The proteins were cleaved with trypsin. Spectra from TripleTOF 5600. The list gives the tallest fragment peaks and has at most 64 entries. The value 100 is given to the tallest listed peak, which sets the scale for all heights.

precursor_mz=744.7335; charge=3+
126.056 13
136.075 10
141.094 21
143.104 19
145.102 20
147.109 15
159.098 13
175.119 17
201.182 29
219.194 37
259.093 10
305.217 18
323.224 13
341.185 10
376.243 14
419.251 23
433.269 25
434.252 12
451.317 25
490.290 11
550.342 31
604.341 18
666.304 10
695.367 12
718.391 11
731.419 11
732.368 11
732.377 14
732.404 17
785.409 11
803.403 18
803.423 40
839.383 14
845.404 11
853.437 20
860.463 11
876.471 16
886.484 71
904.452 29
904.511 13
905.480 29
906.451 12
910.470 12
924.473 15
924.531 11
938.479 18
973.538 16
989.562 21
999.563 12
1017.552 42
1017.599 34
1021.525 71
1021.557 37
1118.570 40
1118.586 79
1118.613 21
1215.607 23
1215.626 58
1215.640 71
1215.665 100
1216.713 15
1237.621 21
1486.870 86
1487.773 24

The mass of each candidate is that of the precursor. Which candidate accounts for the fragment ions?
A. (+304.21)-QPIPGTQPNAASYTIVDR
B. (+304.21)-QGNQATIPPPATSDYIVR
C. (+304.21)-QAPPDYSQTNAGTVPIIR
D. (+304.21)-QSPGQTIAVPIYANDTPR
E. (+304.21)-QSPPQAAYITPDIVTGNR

B

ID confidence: confident, 99%
Matched peaks: 136.075 is immonium Y; 175.119 is y_1; 433.269 is b_1; 490.290 is b_2; 550.342 is y_4; 604.341 is b_3; 732.404 is b_4; 785.409 is b_5-H2O; 803.423 is b_5; 853.437 is y_7; 886.484 is b_6-H2O; 906.451 is y_8-H2O; 924.473 is y_8; 989.562 is a_7; 999.563 is b_7-H2O; 1017.552 is b_7; 1021.525 is y_9; 1118.586 is y_10; 1215.640 is y_11